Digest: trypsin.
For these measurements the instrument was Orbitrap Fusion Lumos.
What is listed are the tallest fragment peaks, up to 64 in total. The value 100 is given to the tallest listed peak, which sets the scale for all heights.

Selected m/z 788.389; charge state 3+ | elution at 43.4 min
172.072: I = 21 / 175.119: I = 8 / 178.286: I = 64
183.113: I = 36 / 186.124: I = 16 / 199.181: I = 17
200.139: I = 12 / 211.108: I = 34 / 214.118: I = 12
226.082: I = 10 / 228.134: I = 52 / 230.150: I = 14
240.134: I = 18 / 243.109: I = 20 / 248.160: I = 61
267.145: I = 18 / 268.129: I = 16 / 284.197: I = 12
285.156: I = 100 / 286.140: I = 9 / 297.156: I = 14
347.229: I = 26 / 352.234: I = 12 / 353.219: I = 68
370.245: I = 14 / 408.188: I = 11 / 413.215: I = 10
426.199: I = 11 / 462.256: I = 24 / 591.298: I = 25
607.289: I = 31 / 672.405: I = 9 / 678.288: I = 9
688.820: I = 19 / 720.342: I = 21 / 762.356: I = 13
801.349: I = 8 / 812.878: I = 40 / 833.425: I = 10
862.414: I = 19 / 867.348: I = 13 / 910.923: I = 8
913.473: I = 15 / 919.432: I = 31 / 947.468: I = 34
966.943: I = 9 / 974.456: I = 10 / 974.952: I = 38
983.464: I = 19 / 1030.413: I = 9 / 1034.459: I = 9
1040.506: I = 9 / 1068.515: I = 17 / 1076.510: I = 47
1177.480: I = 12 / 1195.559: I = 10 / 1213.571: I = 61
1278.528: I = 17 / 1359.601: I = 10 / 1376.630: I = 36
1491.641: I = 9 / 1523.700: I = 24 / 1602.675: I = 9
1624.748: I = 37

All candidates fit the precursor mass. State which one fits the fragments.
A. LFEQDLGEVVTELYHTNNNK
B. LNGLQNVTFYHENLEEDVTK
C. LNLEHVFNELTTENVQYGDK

The answer is B, LNGLQNVTFYHENLEEDVTK.

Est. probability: 0.99
Ions assigned: 248.160: y2, 347.229: y3, 462.256: y4, 591.298: y5, 720.342: y6, 833.425: y7, 947.468: y8, 1076.510: y9, 1213.571: y10, 607.289: y10 2+, 1376.630: y11, 688.820: y11 2+, 1523.700: y12, 762.356: y12 2+, 1624.748: y13, 812.878: y13 2+, 862.414: y14 2+, 919.432: y15 2+, 983.464: y16 2+, 1068.515: y18 2+, 228.134: b2, 285.156: b3, 230.150: y2-H2O, 1195.559: y10-H2O, 1359.601: y11-NH3, 910.923: y15-NH3 2+, 974.456: y16-H2O 2+, 974.952: y16-NH3 2+, 211.108: b2-NH3, 267.145: b3-H2O, 268.129: b3-NH3, 200.139: a2, 172.072: NG internal, 186.124: NV-CO internal, 214.118: NV internal, 243.109: QN internal, 413.215: NGLQ internal